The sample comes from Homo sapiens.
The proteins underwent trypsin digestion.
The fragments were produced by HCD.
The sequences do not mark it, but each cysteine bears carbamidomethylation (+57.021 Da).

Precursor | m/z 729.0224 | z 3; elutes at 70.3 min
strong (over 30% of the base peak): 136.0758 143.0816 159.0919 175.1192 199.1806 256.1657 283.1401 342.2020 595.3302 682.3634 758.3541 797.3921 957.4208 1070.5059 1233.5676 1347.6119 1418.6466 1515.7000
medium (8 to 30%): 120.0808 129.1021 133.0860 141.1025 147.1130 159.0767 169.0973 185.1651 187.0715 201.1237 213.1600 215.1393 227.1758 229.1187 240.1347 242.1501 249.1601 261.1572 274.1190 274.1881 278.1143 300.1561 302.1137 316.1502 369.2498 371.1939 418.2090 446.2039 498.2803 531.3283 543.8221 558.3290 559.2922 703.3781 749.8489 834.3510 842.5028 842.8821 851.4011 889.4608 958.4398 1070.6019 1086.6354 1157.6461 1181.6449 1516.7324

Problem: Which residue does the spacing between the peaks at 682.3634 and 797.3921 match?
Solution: The spacing comes out at 115.0287. That corresponds to aspartate (D), residue mass 115.0269.

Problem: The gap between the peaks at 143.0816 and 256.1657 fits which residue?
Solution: The match is leucine or isoleucine (L/I): gap 113.0841, residue mass 113.0841.

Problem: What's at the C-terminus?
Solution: That is arginine (R).

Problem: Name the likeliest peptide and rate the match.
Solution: [Carbamyl]-VLIDWPANYLCDSPSHVR
Est. probability: 99%
Alternatives: none

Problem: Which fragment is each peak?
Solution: immonium Y at 136.0758; internal PA-CO at 141.1025; b1 at 143.0816; immonium W at 159.0919; internal PA at 169.0973; y1 at 175.1192; internal LI-CO at 199.1806; internal ID-CO at 201.1237; internal LI at 227.1758; internal ID at 229.1187; b2 at 256.1657; internal DW-CO at 274.1190; y2 at 274.1881; internal NY at 278.1143; internal PAN at 283.1401; internal DW at 302.1137; internal LID at 342.2020; b3 at 369.2498; internal PANY at 446.2039; y4 at 498.2803; internal PANYL at 559.2922; y5 at 595.3302; y6 at 682.3634; y13(2+) at 758.3541; y7 at 797.3921; y14-NH3(2+) at 842.8821; y14(2+) at 851.4011; y8 at 957.4208; y9 at 1070.5059; y10 at 1233.5676; y11 at 1347.6119; y12 at 1418.6466; y13 at 1515.7000

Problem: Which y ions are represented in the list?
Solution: y1, y2, y4, y5, y6, y7, y8, y9, y10, y11, y12, y13 and y14.

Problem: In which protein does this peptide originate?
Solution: Toll-like receptor 2 (TLR2, O60603), residues 554 to 571.

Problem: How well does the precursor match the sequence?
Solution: Against the calculated m/z of 729.0214, the error is +1.4 ppm.